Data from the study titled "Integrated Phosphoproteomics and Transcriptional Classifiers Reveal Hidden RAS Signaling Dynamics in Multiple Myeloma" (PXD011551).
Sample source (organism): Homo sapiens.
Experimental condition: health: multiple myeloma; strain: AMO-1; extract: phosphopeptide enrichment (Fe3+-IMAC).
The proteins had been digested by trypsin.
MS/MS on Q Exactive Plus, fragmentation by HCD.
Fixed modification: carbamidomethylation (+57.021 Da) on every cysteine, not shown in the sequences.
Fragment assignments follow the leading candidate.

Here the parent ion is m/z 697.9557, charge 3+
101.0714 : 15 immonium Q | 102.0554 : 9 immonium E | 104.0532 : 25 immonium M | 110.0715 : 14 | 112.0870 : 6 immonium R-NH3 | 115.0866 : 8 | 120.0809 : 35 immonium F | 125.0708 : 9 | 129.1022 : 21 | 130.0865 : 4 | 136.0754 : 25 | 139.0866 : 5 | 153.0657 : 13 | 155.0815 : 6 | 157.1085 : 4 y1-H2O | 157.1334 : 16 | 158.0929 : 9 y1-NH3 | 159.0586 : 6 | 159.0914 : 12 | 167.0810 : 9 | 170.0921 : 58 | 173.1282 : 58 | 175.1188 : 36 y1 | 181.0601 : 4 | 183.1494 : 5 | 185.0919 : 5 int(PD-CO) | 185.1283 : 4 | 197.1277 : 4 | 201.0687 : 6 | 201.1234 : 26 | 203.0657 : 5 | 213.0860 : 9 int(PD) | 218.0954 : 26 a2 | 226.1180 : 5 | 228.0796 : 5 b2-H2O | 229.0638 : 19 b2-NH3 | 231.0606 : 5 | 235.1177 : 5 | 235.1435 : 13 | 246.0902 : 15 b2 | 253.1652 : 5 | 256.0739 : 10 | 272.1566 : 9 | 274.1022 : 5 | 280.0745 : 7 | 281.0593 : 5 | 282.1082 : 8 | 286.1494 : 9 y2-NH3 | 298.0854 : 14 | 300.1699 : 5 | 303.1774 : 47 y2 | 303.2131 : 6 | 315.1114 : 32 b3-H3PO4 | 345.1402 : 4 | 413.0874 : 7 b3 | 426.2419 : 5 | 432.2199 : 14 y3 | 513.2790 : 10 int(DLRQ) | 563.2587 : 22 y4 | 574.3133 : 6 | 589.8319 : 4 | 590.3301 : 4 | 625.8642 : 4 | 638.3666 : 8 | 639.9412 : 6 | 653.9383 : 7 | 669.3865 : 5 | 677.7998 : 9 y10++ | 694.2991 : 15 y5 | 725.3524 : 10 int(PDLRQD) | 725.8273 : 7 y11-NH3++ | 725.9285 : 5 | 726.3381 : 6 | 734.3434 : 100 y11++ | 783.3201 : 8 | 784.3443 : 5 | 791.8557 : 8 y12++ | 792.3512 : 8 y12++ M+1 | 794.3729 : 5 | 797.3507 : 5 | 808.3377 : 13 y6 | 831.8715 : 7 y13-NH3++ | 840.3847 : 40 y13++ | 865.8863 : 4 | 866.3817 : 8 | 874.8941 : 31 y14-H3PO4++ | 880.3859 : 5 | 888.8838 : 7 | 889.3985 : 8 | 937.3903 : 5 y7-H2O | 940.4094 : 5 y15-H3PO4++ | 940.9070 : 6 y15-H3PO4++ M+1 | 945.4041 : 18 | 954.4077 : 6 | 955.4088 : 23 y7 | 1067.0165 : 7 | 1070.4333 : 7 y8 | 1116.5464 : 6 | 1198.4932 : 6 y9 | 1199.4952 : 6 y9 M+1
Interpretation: NMS(+79.97)PDLRQDFNMMEQR
Confidence: 0.99
Calculated mass: 2090.8373 Da
Intensity explained: 53%
Bond coverage: 14 of 15
Protein match: Gamma-adducin (ADD3, Q9UEY8)
Protein positions: 40-55
Taxon: Homo sapiens
Measured neutral mass: 2090.845 Da